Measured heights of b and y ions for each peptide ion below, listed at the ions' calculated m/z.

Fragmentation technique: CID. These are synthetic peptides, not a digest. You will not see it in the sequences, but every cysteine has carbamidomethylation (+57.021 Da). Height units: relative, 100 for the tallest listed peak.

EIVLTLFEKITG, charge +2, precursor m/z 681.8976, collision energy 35
243.134 (13.7) b2
290.171 (11.0) y3
342.202 (19.2) b3
347.692 (2.7) y6²⁺
418.266 (26.0) y4
454.758 (15.1) y8²⁺
455.286 (12.3) b4
511.300 (11.0) y9²⁺
537.316 (20.5) b9²⁺
547.309 (53.4) y5
556.334 (19.2) b5
560.834 (24.7) y10²⁺
593.858 (19.2) b10²⁺
617.376 (72.6) y11²⁺
644.382 (20.5) b11²⁺
669.418 (23.3) b6
694.377 (100.0) y6
807.461 (41.1) y7
816.487 (23.3) b7
908.509 (49.3) y8
945.529 (17.8) b8
1021.593 (27.4) y9
1073.624 (20.5) b9
1120.661 (19.2) y10

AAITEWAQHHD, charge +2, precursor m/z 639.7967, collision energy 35
256.166 (5.0) b3
271.104 (13.0) y2
357.213 (9.0) b4
397.172 (11.0) y6²⁺
408.163 (22.0) y3
461.694 (4.0) y7²⁺
486.256 (13.0) b5
504.749 (6.0) b9²⁺
512.218 (85.0) y8²⁺
536.221 (21.0) y4
568.760 (74.0) y9²⁺
573.278 (34.0) b10²⁺
604.278 (21.0) y10²⁺
607.258 (77.0) y5
672.335 (10.0) b6
743.372 (11.0) b7
793.338 (100.0) y6
871.431 (5.0) b8
922.380 (38.0) y7
1008.490 (13.0) b9
1023.428 (60.0) y8
1136.512 (6.0) y9

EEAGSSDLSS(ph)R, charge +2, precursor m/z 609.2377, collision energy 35
175.119 (4.0) y1
259.092 (7.0) b2
329.134 (3.0) y5²⁺
330.130 (7.0) b3
342.117 (10.0) y2
372.650 (3.0) y6²⁺
387.151 (4.0) b4
416.166 (8.0) y7²⁺
429.149 (27.0) y3
444.677 (15.0) y8²⁺
474.183 (14.0) b5
480.195 (38.0) y9²⁺
542.233 (100.0) y4
544.716 (21.0) y10²⁺
561.215 (49.0) b6
657.260 (39.0) y5
676.242 (7.0) b7
744.292 (56.0) y6
789.326 (13.0) b8
831.324 (24.0) y7
876.358 (3.0) b9
888.346 (28.0) y8
959.383 (20.0) y9
1043.356 (2.0) b10
1088.426 (2.0) y10

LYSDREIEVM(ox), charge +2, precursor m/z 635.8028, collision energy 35
265.122 (39.0) y2
277.155 (11.0) b2
364.187 (2.0) b3
394.164 (16.0) y3
454.213 (2.0) y7²⁺
479.214 (3.0) b4
497.729 (5.0) y8²⁺
503.746 (5.0) b8²⁺
507.248 (5.0) y4
553.280 (14.0) b9²⁺
579.261 (7.0) y9²⁺
764.357 (8.0) b6
792.392 (5.0) y6
877.441 (85.0) b7
907.419 (5.0) y7
994.451 (49.0) y8
1006.484 (82.0) b8
1105.552 (100.0) b9
1157.514 (2.0) y9

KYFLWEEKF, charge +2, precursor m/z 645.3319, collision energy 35
276.637 (2.0) y4²⁺
292.166 (11.0) b2
294.181 (18.0) y2
369.702 (2.0) b5²⁺
423.224 (33.0) y3
439.234 (14.0) b3
498.745 (4.0) b7²⁺
499.753 (1.0) y7²⁺
552.318 (72.0) b4
562.792 (16.0) b8²⁺
581.284 (3.0) y8²⁺
738.397 (100.0) b5
851.430 (34.0) y6
867.440 (67.0) b6
996.483 (77.0) b7
998.498 (61.0) y7
1124.578 (30.0) b8
1161.562 (81.0) y8

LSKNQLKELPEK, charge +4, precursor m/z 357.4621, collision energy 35
147.113 (1.0) y1
187.108 (6.0) y3²⁺
276.155 (2.0) y2
314.519 (2.0) b8³⁺
329.218 (1.0) b3
342.706 (27.0) b6²⁺
373.208 (11.0) y3
384.564 (2.0) b10³⁺
409.575 (9.0) y10³⁺
427.578 (2.0) b11³⁺
438.586 (100.0) y11³⁺
471.274 (7.0) b8²⁺
486.292 (2.0) y4
527.816 (8.0) b9²⁺
549.811 (2.0) y9²⁺

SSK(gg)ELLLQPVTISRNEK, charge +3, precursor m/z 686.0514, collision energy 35
373.711 (1.3) y6²⁺
417.209 (13.8) b3
424.235 (5.0) y7²⁺
443.256 (2.5) b7²⁺
507.285 (1.3) b8²⁺
522.296 (37.5) y9²⁺
546.299 (12.5) y4
555.811 (1.3) b9²⁺
586.325 (22.5) y10²⁺
605.346 (2.5) b10²⁺
633.331 (7.5) y5
642.867 (55.0) y11²⁺
655.869 (3.8) b11²⁺
659.336 (20.0) b5
699.409 (43.8) y12²⁺
746.416 (5.0) y6
755.951 (95.0) y13²⁺
772.420 (13.8) b6
820.473 (100.0) y14²⁺
847.463 (13.8) y7
885.504 (13.8) b7
941.541 (11.3) y15²⁺
946.532 (3.8) y8
955.521 (3.8) b16²⁺
1013.563 (11.3) b8
1043.584 (23.7) y9
1171.643 (1.3) y10

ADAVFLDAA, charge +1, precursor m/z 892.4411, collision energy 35
357.177 (2.0) b4
504.245 (8.0) b5
536.271 (10.0) y5
617.329 (22.0) b6
635.340 (2.0) y6
706.377 (1.0) y7
732.356 (44.0) b7
803.393 (100.0) b8

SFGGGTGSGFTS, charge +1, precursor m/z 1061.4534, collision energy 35
498.219 (2.1) y5
507.220 (2.1) b6
555.241 (18.8) y6
564.241 (6.2) b7
651.273 (10.4) b8
656.289 (14.6) y7
708.295 (10.4) b9
713.310 (14.6) y8
770.332 (20.8) y9
827.353 (100.0) y10
855.363 (37.5) b10
956.411 (93.8) b11
974.421 (6.2) y11

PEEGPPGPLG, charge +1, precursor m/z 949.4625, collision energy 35
286.176 (3.0) y3
343.198 (2.0) y4
413.167 (1.0) b4
440.250 (16.0) y5
510.219 (5.0) b5
537.303 (100.0) y6
594.325 (32.0) y7
607.272 (2.0) b6
664.294 (17.0) b7
723.367 (9.0) y8
761.346 (2.0) b8
852.410 (2.0) y9
874.430 (39.0) b9

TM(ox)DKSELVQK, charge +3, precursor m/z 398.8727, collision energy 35
147.113 (9.6) y1
187.624 (5.8) y3²⁺
244.166 (7.7) y4²⁺
249.090 (5.8) b2
275.171 (7.7) y2
290.126 (3.8) b5²⁺
308.687 (1.9) y5²⁺
352.203 (5.8) y6²⁺
354.647 (21.2) b6²⁺
364.117 (7.7) b3
374.240 (30.8) y3
411.189 (7.7) b7²⁺
416.250 (5.8) y7²⁺
460.723 (7.7) b8²⁺
473.764 (73.1) y8²⁺
487.324 (30.8) y4
492.212 (13.5) b4
524.753 (19.2) b9²⁺
547.282 (100.0) y9²⁺
579.244 (1.9) b5
616.366 (3.8) y5
703.398 (3.8) y6
708.287 (3.8) b6
821.371 (3.8) b7
920.439 (1.9) b8

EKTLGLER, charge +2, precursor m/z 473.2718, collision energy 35
175.119 (16.0) y1
258.145 (12.0) b2
304.162 (14.0) y2
344.703 (3.0) y6²⁺
359.193 (12.0) b3
386.216 (2.0) b7²⁺
408.751 (21.0) y7²⁺
417.246 (12.0) y3
587.351 (35.0) y5
688.399 (100.0) y6
771.425 (4.0) b7
816.494 (2.0) y7

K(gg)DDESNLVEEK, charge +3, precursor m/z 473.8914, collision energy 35
147.113 (2.0) y1
252.637 (5.0) y4²⁺
276.155 (6.0) y2
301.624 (2.0) b4²⁺
309.179 (10.0) y5²⁺
345.140 (14.0) b5²⁺
358.172 (3.0) b2
366.200 (14.0) y6²⁺
402.162 (19.0) b6²⁺
405.198 (48.0) y3
409.716 (5.0) y7²⁺
458.704 (66.0) b7²⁺
504.266 (100.0) y4
508.238 (21.0) b8²⁺
531.751 (2.0) y9²⁺
572.759 (5.0) b9²⁺
589.265 (2.0) y10²⁺
602.242 (20.0) b4
617.350 (22.0) y5
637.281 (4.0) b10²⁺
689.274 (7.0) b5
731.393 (6.0) y6
803.317 (20.0) b6
818.425 (1.0) y7
916.401 (5.0) b7

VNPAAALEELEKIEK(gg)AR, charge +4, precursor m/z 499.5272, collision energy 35
214.119 (5.0) b2
429.761 (1.0) y6²⁺
453.246 (1.0) b5
488.294 (1.0) y3
491.275 (2.0) y11³⁺
524.283 (4.0) b6
550.825 (7.0) y8²⁺
594.663 (100.0) y15³⁺
615.346 (6.0) y9²⁺
633.340 (5.0) b12²⁺
637.367 (2.0) b7
679.867 (4.0) y10²⁺